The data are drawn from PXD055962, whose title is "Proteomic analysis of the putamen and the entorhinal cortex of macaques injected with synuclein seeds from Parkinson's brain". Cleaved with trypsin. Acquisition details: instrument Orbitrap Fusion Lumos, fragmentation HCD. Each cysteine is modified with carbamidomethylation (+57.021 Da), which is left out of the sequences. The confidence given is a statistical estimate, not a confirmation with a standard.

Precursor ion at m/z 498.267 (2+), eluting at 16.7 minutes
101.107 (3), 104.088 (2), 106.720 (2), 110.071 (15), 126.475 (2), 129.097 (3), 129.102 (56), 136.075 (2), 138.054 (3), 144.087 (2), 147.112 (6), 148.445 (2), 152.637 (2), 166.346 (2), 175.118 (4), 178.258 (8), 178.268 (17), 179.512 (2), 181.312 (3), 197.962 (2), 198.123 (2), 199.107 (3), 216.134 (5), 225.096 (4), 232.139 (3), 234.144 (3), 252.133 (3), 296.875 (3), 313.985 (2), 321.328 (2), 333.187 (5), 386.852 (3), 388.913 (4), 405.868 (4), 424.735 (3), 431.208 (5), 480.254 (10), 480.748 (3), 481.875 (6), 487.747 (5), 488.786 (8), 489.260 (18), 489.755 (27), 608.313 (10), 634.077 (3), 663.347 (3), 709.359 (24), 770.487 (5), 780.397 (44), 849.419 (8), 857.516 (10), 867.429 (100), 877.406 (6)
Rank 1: KSATQFTGR
Confidence: secure
Other candidates: none close
Mods: none; Chemical formula: C42H70N14O14; Monoisotopic mass: 994.5196 Da; Share of listed intensity explained: 56%; Bonds covered: 8 of 8; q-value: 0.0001
Fragment assignments: a1 = 101.107, y1 = 175.118, b2-H2O = 198.123, b2-NH3 = 199.107, b2 = 216.134, y2 = 232.139, y3 = 333.187, y4 = 480.254, precursor-H2O^2 = 489.260, precursor-NH3^2 = 489.755, y5 = 608.313, b6 = 663.347, y6 = 709.359, y7 = 780.397, y8-H2O = 849.419, y8 = 867.429